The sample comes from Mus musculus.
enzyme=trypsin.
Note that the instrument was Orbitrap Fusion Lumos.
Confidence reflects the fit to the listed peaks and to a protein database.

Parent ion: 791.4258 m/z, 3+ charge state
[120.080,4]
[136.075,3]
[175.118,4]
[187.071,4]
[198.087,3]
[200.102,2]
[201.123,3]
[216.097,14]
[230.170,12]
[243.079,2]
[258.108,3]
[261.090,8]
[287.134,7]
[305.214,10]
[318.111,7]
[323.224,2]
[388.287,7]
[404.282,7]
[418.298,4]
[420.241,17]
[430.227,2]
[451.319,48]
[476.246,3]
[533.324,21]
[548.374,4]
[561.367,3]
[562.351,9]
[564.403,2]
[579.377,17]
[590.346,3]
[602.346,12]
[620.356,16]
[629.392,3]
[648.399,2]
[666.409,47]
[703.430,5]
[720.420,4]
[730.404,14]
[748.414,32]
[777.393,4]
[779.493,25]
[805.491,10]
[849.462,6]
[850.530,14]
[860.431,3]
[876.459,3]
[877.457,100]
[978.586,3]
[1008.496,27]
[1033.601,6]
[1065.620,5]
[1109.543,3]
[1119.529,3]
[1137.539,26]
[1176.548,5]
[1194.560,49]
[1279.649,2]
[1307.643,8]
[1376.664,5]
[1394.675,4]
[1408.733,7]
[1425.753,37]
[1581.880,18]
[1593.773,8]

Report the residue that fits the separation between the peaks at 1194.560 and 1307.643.
The distance between the peaks is 113.083, which fits the residue mass of leucine or isoleucine (L/I), 113.084.

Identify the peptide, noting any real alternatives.
[TMTpro]-DISQEMEGLSQALSQK[TMTpro] (prob. 99%)

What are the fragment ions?
187.071 is int(EG) | 198.087 is int(SQ-18) | 200.102 is int(QA) | 201.123 is int(IS) | 216.097 is int(SQ) | 243.079 is int(EM-18) | 258.108 is int(QE) | 261.090 is int(EM) | 287.134 is int(SQA) | 305.214 is intact tag | 318.111 is int(MEG) | 420.241 is b1 | 451.319 is y1 | 533.324 is b2 | 561.367 is y2-18 | 562.351 is y2-17 | 579.377 is y2 | 602.346 is b3-18 | 620.356 is b3 | 648.399 is y3-18 | 666.409 is y3 | 720.420 is a4 | 730.404 is b4-18 | 748.414 is b4 | 779.493 is y4 | 849.462 is a5 | 850.530 is y5 | 860.431 is b5-17 | 877.457 is b5 | 978.586 is y6 | 1008.496 is b6 | 1065.620 is y7 | 1109.543 is a7 | 1119.529 is b7-18 | 1137.539 is b7 | 1176.548 is b8-18 | 1194.560 is b8 | 1279.649 is a9 | 1307.643 is b9 | 1376.664 is b10-18 | 1394.675 is b10 | 1593.773 is b12